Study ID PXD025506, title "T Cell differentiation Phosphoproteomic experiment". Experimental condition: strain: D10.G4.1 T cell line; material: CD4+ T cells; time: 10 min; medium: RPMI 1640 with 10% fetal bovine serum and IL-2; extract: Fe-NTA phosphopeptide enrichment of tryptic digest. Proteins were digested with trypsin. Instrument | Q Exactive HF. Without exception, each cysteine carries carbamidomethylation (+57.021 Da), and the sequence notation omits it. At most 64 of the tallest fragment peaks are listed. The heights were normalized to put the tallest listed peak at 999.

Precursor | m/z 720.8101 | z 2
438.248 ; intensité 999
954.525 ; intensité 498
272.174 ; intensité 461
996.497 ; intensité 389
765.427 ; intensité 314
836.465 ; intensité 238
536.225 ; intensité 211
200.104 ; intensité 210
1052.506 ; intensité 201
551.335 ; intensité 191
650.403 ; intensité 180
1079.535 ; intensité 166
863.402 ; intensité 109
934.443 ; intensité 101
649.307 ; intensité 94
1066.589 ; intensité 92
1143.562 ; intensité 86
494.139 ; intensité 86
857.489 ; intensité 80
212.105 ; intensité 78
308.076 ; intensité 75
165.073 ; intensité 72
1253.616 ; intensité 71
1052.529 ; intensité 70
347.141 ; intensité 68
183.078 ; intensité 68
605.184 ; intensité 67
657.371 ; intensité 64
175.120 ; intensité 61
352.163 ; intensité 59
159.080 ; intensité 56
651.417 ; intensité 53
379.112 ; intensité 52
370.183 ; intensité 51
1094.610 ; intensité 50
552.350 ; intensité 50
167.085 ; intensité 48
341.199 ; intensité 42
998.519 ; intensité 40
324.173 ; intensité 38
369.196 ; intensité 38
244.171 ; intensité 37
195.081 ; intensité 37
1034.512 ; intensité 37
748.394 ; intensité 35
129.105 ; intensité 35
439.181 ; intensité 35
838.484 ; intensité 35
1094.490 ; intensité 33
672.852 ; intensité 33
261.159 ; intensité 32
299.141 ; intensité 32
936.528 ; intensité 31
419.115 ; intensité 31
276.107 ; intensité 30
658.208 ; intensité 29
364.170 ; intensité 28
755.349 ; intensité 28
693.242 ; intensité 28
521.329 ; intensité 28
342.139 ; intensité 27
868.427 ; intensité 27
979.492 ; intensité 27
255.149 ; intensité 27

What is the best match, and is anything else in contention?
AQM(ox)CADVLPS(ph)PR
Probability: 99%

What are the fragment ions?
175.120 [y1], 272.174 [y2], 439.181 [y3], 536.225 [y4], 649.307 [y5], 748.394 [y6], 863.402 [y7], 934.443 [y8], 1094.490 [y9], 200.104 [b2], 347.141 [b3], 693.242 [b6], 255.149 [y2-NH3], 341.199 [y3-H3PO4], 438.248 [y4-H3PO4], 551.335 [y5-H3PO4], 650.403 [y6-H3PO4], 765.427 [y7-H3PO4], 836.465 [y8-H3PO4], 996.497 [y9-H3PO4], 183.078 [b2-NH3], 308.076 [internal M(ox)C], 379.112 [internal M(ox)CA], 494.139 [internal M(ox)CAD]

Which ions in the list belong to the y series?
y1, y2, y3, y4, y5, y6, y7, y8 and y9.

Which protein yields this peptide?
DNA topoisomerase 2-alpha (Top2a, Q01320), residues 1202 to 1213.

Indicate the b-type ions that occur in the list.
b2, b3 and b6.

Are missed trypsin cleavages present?
The peptide contains none.